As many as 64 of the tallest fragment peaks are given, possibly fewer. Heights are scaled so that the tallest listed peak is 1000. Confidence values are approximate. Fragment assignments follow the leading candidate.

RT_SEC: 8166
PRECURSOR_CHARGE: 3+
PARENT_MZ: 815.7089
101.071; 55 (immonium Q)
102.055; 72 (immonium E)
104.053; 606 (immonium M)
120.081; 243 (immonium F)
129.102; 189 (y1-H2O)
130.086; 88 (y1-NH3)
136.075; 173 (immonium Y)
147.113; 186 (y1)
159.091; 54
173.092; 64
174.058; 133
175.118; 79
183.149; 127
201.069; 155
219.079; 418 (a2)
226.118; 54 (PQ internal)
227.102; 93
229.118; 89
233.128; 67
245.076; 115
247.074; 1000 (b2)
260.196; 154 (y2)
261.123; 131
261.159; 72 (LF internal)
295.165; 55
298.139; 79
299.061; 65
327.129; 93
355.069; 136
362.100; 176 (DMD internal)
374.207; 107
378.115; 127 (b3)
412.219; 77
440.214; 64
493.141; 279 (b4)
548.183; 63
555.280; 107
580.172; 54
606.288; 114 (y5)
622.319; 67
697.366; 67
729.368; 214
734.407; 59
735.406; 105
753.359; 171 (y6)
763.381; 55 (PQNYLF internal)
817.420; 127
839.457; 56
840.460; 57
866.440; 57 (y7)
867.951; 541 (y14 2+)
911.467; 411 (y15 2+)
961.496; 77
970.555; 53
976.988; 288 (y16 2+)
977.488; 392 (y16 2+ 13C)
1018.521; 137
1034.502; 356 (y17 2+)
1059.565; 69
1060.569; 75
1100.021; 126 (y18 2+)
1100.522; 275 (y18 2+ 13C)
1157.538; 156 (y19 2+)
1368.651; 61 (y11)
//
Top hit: MDMDMSPLRPQNYLFGC[Carbamidomethyl]ELK, probability 99%
Error: +2.1 ppm
Backbone bonds with an ion: 12 of 19
Taxon: Homo sapiens
Precursor neutral mass: 2444.105 Da
Stretches of unproven order: P7-R9, P10-Y13, G16-E18

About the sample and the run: The biological material was derived from Homo sapiens. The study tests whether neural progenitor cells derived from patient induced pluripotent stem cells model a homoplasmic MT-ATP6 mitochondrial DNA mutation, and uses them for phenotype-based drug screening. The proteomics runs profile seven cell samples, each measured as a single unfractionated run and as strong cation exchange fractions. Recorded for this sample: method: strong cation exchange fractionation; extract: strong cation exchange peptide fraction; fraction: SCX fraction 3. Note that fragmentation was by HCD.